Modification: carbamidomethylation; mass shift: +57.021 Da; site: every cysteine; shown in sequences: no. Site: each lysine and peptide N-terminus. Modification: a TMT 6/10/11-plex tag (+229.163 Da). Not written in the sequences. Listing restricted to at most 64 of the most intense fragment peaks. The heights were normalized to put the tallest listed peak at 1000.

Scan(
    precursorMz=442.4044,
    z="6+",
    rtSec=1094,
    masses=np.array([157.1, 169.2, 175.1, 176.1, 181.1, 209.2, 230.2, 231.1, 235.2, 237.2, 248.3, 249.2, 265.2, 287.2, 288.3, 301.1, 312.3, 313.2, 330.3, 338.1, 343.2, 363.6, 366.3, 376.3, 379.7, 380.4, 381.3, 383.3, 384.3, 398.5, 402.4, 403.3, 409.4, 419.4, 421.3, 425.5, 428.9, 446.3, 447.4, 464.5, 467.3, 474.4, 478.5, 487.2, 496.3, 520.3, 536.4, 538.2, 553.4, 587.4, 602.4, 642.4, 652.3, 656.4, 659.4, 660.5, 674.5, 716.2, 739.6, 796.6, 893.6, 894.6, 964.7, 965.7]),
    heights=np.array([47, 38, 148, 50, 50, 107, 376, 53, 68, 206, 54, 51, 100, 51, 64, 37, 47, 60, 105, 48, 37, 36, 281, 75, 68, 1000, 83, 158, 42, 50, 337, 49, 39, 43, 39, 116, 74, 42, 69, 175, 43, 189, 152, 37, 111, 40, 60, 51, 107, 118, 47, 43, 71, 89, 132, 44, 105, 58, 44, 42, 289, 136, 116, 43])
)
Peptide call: GDKPVTYEEAHAPHYIAHR [almost certain]
PTMs: only the fixed ones
Molecular formula: C114[13C]8H183N31[15N]2O33
Theoretical neutral mass: 2648.3865 Da
Precursor mass error: -1.4 ppm
Cleavages seen: 13 of 18
Protein: Small ribosomal subunit protein uS3m (MRPS24, Q96EL2)
Protein positions: 47-65
Organism: Homo sapiens
Measured neutral mass: 2648.383 Da
Residues the ladder does not order: P4-Y7, A10-H11
Fragment assignments: y1 (175.1); b1 (287.2); y2 (312.3); y5^2+ (330.3); y3-NH3 (366.3); b3^2+ (380.4); y3 (383.3); b2 (402.4); b2 13C (403.3); b5^2+ or y4-H2O (478.5); y4 (496.3); y5 (659.4); y5 13C (660.5); y12^2+ (716.2); b9^2+ (739.6); y6 (796.6); y7 (893.6); y7 13C (894.6); y8 (964.7); y8 13C (965.7)

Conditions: Sample origin: Homo sapiens. Enzymatic digestion was performed using trypsin. Acquired on Orbitrap Fusion with HCD. Low-resolution MS/MS; allow 0.5 m/z on fragment masses.